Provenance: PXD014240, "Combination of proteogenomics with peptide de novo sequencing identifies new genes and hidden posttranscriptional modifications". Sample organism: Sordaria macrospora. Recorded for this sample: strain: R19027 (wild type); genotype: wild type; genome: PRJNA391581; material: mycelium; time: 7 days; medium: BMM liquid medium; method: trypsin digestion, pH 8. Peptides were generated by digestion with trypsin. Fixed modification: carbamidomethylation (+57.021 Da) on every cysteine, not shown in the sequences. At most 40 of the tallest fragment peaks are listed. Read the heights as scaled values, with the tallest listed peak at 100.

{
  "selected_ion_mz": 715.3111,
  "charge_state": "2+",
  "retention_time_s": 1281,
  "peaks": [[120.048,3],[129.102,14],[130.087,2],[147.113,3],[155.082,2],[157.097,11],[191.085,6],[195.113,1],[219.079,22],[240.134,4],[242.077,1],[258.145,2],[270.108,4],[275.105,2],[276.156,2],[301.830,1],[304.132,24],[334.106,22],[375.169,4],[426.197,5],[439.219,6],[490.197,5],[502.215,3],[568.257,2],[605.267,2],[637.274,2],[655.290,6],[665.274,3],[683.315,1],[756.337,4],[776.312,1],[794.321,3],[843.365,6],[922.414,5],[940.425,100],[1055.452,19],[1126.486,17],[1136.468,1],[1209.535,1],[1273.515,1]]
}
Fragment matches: 940.425 (y8) | 304.132 (b3) | 219.079 (internal-M[+15.9949]A) | 334.106 (internal-M[+15.9949]AD) | 1055.452 (y9) | 1126.486 (y10) | 129.102 (a2) | 157.097 (b2) | 439.219 (y3) | 191.085 (internal-M[+15.9949]A-28) | 655.290 (y5) | 843.365 (y7) | 490.197 (b5) | 426.197 (b5-64) | 922.414 (y8-18) | 756.337 (y6) | 240.134 (b3-64) | 375.169 (b4) | 502.215 (internal-PSTSE) | 665.274 (internal-PSTSEY) | 147.113 (y1) | 276.156 (y2) | 568.257 (y4) | 258.145 (y2-18) | 637.274 (y11^2) | 605.267 (y11-64^2) | 130.087 (y1-17) | 1136.468 (b11-18) | 1273.515 (y11) | 683.315 (precursor-64^2)
Peptide call: GVM[+15.9949]ADPSTSEYEK
Match confidence: 99%
Alternatives: -
Modifications: oxidation on M3
Formula: C59H92N14O25S
Calculated monoisotopic mass: 1428.6079 Da
Precursor error: -0.2 ppm
Intensity explained: 93%
Bonds covered: 11 of 12
Species: Sordaria macrospora
Residues the ladder does not order: G1-V2